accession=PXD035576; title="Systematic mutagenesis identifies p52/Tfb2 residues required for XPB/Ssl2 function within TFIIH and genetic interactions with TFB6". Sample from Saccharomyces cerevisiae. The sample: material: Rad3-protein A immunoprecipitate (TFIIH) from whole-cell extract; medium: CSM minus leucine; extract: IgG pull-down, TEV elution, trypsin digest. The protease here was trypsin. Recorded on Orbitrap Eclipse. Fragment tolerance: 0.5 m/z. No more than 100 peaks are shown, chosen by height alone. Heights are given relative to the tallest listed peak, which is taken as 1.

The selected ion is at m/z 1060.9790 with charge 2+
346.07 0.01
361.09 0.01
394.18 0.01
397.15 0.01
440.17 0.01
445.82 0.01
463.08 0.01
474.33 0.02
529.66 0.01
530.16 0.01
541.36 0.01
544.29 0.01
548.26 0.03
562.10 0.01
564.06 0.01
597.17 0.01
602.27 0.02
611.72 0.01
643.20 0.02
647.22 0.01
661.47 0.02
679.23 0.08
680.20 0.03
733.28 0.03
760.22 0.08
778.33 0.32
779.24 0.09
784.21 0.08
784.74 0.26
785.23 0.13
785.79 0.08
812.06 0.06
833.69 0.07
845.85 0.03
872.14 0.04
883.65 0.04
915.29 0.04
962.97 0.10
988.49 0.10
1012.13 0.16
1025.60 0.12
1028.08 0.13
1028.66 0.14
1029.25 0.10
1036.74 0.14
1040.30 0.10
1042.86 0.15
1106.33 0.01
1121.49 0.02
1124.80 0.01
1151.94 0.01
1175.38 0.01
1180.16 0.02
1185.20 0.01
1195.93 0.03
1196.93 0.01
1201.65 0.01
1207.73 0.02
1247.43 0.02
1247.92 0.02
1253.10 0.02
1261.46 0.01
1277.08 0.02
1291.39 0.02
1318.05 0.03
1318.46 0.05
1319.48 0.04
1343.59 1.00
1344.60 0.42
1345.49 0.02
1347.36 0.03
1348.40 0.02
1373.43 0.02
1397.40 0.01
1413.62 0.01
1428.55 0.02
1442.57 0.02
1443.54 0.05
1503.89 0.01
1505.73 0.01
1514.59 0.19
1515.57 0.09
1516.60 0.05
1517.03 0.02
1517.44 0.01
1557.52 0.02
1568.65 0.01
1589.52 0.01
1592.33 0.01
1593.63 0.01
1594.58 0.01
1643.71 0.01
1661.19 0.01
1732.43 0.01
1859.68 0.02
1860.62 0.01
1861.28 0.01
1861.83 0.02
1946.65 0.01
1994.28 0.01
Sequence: MVCETDVPSEDDPTQLVSR
Chance of being right: 0.35
Assigned peaks: 602.27: y5, 679.23: b6, 680.20: b6 isotope, 760.22: b7-18, 778.33: b7, 779.24: b7 isotope, 915.29: y8, 1343.59: y12, 1344.60: y12 isotope, 1442.57: y13, 1859.68: b17, 1860.62: b17 isotope